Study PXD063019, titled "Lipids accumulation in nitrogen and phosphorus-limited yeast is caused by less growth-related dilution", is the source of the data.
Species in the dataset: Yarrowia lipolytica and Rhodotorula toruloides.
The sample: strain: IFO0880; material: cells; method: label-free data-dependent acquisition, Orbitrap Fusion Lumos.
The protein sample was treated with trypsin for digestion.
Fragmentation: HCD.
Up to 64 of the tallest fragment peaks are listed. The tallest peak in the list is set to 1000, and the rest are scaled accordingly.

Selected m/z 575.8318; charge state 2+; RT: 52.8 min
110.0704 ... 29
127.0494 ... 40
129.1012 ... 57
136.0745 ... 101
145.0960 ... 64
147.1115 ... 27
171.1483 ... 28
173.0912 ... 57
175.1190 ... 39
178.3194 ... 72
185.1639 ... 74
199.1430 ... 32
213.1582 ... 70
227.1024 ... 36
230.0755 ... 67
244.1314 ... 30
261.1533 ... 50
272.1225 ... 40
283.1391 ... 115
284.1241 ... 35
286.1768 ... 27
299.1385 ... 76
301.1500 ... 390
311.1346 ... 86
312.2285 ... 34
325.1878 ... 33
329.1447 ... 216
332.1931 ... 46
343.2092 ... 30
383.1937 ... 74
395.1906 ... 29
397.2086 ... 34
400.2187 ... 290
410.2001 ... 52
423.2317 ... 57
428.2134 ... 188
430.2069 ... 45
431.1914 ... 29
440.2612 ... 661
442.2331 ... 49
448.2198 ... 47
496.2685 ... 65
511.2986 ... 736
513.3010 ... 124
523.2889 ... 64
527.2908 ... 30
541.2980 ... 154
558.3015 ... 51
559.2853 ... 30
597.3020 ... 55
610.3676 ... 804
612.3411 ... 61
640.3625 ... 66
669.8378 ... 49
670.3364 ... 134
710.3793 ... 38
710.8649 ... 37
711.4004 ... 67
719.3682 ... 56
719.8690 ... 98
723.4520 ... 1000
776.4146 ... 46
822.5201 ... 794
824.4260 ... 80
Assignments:
mz,ion
171.1483,int VV-CO
175.1190,y1
185.1639,int VL-CO
199.1430,int VV
213.1582,int VL
230.0755,b3
272.1225,int DGV
301.1500,a4
311.1346,b4-H2O
312.2285,int VVL
329.1447,b4
343.2092,y3
400.2187,a5
410.2001,b5-H2O
423.2317,y4-NH3
428.2134,b5
440.2612,y4
511.2986,y5
513.3010,a6
523.2889,b6-H2O
541.2980,b6
610.3676,y6
640.3625,b7
711.4004,b8
723.4520,y7
822.5201,y8
Top candidate: GDGVVLVAPPAR [secure, 99%]
Modified residues: none
Molecular formula: C51H87N15O15
Monoisotopic mass: 1149.6506 Da
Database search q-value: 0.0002
Source protein: LSM complex subunit LSM3 (LSM3, A0A061APZ2)
Location: 81-92
Taxon: Rhodotorula toruloides
Neutral mass: 1149.649 Da
Order not fixed by the main ion series: G1-G3, P10-A11